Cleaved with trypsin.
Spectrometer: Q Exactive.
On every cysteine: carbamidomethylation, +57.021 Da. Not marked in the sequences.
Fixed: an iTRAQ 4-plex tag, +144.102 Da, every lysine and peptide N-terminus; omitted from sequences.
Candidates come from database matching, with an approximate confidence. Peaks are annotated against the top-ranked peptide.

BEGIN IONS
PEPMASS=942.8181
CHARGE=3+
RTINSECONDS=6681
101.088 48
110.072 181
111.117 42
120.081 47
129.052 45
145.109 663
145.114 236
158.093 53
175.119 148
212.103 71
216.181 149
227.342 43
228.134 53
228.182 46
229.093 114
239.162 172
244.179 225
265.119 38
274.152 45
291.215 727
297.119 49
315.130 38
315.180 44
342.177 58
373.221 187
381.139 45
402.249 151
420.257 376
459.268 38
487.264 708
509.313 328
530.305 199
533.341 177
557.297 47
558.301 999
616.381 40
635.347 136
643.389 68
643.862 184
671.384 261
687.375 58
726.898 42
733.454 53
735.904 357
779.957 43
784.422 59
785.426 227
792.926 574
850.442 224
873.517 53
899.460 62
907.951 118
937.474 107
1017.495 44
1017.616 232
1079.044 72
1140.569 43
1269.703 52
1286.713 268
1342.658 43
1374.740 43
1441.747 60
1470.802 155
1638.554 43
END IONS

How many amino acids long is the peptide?
The peptide is 23 residues long.

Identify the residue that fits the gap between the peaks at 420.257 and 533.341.
Gap: 113.084 | Match: leucine or isoleucine (L/I) | Residue mass: 113.084

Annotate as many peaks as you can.
y1	291.215
y2	420.257
y3	533.341
y5	733.454
y7	1017.616
y7++	509.313
y10	1286.713
y10++	643.862
y11++	687.375
y12	1470.802
y12++	735.904
y13++	792.926
y14++	850.442
y15++	907.951
b1	244.179
b2	373.221
b3	487.264
b4	558.301
b5	671.384
b6	785.426
y2-H2O	402.249
y10-NH3++	635.347
y12-H2O++	726.898
a1	216.181
a3	459.268
a4	530.305
a5	643.389
internal NP	212.103
internal LN	228.134
internal NN	229.093
internal ENA-H2O	297.119
internal ENA	315.130
internal LNN	342.177
cleaved tag	145.109

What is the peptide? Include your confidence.
VENALNNLDDNPSPGDRQSLLEK
Probability: 99%

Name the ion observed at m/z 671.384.
Ion: b5. m/z: 671.384. Corresponds to the first 5 residues (VENAL), charge 1+.

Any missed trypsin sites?
Missed after R17; count 1.

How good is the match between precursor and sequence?
The error is -2.6 ppm relative to the theoretical m/z of 942.8206.